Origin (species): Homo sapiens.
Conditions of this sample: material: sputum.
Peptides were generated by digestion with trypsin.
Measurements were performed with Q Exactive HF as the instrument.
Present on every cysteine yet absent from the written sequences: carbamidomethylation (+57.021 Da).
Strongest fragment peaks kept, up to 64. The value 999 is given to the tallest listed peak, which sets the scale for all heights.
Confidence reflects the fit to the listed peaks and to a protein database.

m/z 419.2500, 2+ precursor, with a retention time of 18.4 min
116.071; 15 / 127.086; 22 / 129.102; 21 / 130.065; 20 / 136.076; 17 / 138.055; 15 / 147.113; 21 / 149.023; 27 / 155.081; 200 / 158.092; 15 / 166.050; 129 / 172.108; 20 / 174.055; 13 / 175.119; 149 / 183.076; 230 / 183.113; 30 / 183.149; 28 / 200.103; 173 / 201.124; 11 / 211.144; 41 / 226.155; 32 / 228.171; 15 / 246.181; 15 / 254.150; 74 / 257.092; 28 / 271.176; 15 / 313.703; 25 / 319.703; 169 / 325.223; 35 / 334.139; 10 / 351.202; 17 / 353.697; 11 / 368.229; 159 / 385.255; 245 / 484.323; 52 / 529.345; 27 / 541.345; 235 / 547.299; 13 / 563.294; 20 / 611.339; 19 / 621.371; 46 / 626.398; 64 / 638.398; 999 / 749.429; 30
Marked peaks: 127.086 is int(PG-CO); 155.081 is int(PG); 158.092 is y1-NH3; 172.108 is a2; 175.119 is y1; 183.076 is b2-NH3; 183.149 is int(PL-CO); 200.103 is b2; 211.144 is int(PL); 254.150 is int(PGV); 271.176 is y5 2+; 319.703 is y6 2+; 351.202 is int(PGVP); 368.229 is y3-NH3; 385.255 is y3; 484.323 is y4; 541.345 is y5; 621.371 is y6-NH3; 638.398 is y6; 749.429 is y7-NH3
Call: AQPGVPLR (prob. 0.99)
Calculated mass: 836.4868 Da
Mass error: -1.7 ppm
Share of listed intensity explained: 82%
Cleavages seen: 5 of 7
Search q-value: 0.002
Peptide ends: one end was not made by the enzyme